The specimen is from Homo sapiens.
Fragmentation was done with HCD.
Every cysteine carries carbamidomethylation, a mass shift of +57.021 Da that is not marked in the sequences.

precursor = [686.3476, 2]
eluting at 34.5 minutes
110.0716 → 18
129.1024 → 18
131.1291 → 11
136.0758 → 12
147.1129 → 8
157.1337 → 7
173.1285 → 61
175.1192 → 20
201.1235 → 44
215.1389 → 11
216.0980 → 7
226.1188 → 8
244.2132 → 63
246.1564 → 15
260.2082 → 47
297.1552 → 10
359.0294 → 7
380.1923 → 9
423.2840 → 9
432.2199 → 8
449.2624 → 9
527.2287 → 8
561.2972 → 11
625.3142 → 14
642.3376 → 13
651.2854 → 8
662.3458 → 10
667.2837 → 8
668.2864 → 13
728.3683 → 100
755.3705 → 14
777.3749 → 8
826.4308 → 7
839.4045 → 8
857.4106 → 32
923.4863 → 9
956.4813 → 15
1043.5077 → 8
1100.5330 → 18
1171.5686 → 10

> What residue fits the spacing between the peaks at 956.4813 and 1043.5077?
The spacing comes out at 87.0264. That corresponds to serine (S), residue mass 87.0320.

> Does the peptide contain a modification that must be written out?
Negative.

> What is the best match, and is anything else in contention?
SLAGSVEPAQGEAR, probability 99%

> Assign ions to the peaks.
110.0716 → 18 ?
129.1024 → 18 ?
131.1291 → 11 ?
136.0758 → 12 ?
147.1129 → 8 ?
157.1337 → 7 ?
173.1285 → 61 a2
175.1192 → 20 y1
201.1235 → 44 b2
215.1389 → 11 ?
216.0980 → 7 int AGS
226.1188 → 8 ?
244.2132 → 63 ?
246.1564 → 15 y2
260.2082 → 47 ?
297.1552 → 10 int PAQ
359.0294 → 7 ?
380.1923 → 9 ?
423.2840 → 9 ?
432.2199 → 8 y4
449.2624 → 9 ?
527.2287 → 8 ?
561.2972 → 11 ?
625.3142 → 14 ?
642.3376 → 13 ?
651.2854 → 8 ?
662.3458 → 10 ?
667.2837 → 8 ?
668.2864 → 13 ?
728.3683 → 100 y7
755.3705 → 14 ?
777.3749 → 8 ?
826.4308 → 7 ?
839.4045 → 8 y8-H2O
857.4106 → 32 y8
923.4863 → 9 ?
956.4813 → 15 y9
1043.5077 → 8 y10
1100.5330 → 18 y11
1171.5686 → 10 y12

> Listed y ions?
y1, y2, y4, y7, y8, y9, y10, y11 and y12.

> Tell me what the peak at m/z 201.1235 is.
mz=201.1235; ion=b2; description=the first 2 residues (SL), charge 1+

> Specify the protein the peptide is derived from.
Golgin subfamily A member 2 (GOLGA2, Q08379), residues 937 to 950.